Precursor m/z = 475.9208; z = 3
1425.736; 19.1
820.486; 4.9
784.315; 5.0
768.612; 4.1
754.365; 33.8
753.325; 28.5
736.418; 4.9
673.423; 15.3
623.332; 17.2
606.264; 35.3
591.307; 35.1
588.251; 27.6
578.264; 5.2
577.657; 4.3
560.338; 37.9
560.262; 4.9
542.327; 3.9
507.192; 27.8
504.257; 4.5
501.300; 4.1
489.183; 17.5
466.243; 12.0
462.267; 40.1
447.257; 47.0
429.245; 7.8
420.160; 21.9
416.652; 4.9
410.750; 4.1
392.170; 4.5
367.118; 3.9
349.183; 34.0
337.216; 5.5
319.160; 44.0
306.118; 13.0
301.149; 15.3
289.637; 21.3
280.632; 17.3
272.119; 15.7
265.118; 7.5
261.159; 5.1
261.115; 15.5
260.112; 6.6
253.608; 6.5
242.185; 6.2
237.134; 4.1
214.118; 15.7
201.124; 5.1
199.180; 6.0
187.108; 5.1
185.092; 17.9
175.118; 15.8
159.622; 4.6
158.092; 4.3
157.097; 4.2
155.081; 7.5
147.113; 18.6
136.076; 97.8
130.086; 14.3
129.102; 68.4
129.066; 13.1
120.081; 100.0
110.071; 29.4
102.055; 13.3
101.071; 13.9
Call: (pyro)-QGHNSVFLIKGDK - 0.99
PTMs: cyclisation to pyroglutamate on the N-terminus; Formula: C64H100N18O19; Calculated monoisotopic mass: 1424.7412 Da; Error: -0.5 ppm; Share of listed intensity explained: 56%; Backbone bonds with an ion: 9 of 12; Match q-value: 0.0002; Organism: Homo sapiens; Measured neutral mass: 1424.741 Da; Order not shown by the fragments: Q1-H3, G11-D12
Peak assignments: 101.071 imm(Q) | 110.071 imm(H) | 120.081 imm(F) | 129.102 y1-H2O+ | 130.086 y1-NH3+ | 147.113 y1+ | 187.108 internal SV | 242.185 internal IK | 261.159 internal FL | 301.149 y3-H2O+ | 306.118 b3+ | 319.160 y3+ | 337.216 y6++ | 392.170 a4+ | 410.750 y7++ | 420.160 b4+ | 429.245 y4-H2O+ | 447.257 y4+ | 489.183 b5-H2O+ | 507.192 b5+ | 542.327 y5-H2O+ | 560.338 y5+ | 578.264 a6+ | 588.251 b6-H2O+ | 606.264 b6+ | 673.423 y6+ | 753.325 b7+ | 820.486 y7+ | 1425.736 precursor+

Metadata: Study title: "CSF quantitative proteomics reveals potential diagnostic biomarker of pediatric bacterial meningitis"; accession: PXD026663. Sampled organism(s): Homo sapiens. Conditions of this sample: material: cerebrospinal fluid. The protease used was trypsin. The instrument in this experiment was Q Exactive. Fragment peaks have been charge-reduced to 1+ wherever their charge could be determined.